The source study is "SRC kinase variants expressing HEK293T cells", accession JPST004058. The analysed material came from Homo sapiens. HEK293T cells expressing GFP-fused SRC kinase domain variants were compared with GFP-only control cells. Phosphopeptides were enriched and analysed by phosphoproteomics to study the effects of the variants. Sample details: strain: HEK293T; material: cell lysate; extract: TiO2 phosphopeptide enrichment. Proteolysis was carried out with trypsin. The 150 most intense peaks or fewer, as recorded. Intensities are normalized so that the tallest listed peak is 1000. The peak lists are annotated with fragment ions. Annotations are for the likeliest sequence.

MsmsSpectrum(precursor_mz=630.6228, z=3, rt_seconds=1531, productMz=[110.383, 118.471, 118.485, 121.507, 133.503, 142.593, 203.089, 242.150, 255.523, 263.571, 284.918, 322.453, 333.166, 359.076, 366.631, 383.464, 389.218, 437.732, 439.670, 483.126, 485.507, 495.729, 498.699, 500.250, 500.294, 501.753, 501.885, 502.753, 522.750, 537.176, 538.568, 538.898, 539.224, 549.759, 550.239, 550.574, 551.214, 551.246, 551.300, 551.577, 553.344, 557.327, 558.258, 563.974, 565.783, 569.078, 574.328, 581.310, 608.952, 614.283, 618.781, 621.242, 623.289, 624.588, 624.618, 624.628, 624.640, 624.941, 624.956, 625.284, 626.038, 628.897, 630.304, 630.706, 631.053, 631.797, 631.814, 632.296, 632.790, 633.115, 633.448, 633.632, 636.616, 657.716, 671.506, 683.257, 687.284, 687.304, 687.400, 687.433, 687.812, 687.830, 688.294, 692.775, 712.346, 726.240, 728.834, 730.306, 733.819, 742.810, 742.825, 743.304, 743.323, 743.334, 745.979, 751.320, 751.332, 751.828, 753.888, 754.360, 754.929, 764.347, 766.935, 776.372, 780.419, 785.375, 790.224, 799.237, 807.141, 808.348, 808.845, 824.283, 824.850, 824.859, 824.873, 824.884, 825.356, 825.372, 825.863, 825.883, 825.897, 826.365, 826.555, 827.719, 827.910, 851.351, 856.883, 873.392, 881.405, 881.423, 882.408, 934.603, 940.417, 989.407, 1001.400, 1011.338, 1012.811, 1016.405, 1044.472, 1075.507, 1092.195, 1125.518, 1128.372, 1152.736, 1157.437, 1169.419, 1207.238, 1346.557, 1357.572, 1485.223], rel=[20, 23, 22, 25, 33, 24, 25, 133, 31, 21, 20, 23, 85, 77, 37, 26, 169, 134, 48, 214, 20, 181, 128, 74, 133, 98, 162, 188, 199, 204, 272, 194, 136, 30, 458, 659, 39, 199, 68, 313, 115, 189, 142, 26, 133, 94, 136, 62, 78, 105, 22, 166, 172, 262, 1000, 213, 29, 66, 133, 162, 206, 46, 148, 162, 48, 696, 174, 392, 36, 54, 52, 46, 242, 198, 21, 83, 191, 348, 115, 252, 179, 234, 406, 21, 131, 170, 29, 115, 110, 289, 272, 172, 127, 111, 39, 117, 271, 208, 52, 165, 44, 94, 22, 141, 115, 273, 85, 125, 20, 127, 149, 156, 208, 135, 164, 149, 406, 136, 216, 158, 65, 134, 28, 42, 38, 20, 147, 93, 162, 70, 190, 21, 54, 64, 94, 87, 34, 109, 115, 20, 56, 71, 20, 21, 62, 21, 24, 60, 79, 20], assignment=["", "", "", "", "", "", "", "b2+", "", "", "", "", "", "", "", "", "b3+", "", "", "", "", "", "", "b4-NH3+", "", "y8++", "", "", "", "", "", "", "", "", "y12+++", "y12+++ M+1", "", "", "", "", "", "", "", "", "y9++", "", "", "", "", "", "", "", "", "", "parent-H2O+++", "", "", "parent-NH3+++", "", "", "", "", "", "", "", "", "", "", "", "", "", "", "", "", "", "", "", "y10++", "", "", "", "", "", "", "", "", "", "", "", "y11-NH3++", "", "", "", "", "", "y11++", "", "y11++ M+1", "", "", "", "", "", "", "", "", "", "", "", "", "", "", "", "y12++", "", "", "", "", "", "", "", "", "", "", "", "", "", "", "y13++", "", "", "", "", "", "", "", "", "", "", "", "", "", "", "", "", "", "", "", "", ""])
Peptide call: QLFQY[Phospho]QEGVREEQR
Confidence: 0.90
Modified residues: phosphorylation on Y5
Chemical formula: C78H121N24O29P
Error: -0.2 ppm
Explained intensity: 20%
Backbone bonds with an ion: 6 of 13
Source protein: Pre-mRNA cleavage complex 2 protein Pcf11 (PCF11, O94913)
Location: 691-704
Stretches of unproven order: E7-R14